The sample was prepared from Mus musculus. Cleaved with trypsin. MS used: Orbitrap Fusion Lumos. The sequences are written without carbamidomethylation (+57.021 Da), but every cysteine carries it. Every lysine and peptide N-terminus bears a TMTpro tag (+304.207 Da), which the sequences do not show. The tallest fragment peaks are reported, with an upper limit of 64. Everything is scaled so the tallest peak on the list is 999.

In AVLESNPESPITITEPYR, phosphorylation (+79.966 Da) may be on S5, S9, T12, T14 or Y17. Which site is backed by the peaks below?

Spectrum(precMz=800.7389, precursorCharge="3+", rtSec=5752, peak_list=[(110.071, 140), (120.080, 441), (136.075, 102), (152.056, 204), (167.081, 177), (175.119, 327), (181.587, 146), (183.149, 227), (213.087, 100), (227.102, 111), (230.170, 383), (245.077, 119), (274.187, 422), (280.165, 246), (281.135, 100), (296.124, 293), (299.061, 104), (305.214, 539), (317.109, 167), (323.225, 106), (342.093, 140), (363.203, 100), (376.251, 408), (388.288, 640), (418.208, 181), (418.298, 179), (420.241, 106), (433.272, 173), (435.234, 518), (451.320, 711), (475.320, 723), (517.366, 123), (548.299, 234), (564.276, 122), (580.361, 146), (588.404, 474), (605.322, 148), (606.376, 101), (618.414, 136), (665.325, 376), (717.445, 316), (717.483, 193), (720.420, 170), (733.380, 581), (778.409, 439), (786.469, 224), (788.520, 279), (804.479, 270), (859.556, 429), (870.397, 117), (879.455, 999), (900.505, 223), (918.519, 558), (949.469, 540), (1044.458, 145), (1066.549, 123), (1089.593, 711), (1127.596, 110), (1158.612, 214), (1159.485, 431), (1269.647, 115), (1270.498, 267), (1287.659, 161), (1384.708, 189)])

The site is S9, that is, AVLESNPES(ph)PITITEPYR. Take y7 at 879.455 and y9 at 1089.593: this evidence fits S9 and not T12. A modification at S9 accounts for b5 at 804.479 and b6 at 918.519, whereas one at S5 does not. Judged by y6 at 778.409, y7 at 879.455 and y9 at 1089.593, the fit is to S9 and not to T14.

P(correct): 99%
Peak identities: 136.075: Imm-Y | 175.119: y1 | 227.102: int. PE | 305.214: tag ion | 376.251: b1 | 418.208: y3-NH3 | 435.234: y3 | 475.320: b2 | 564.276: y4 | 588.404: b3 | 665.325: y5 | 717.445: b4 | 778.409: y6 | 786.469: b5-H2O | 804.479: b5 | 879.455: y7 | 900.505: b6-H2O | 918.519: b6 | 1089.593: y9 | 1127.596: b8-NH3 | 1158.612: y10-H3PO4 | 1287.659: y11-H3PO4 | 1384.708: y12-H3PO4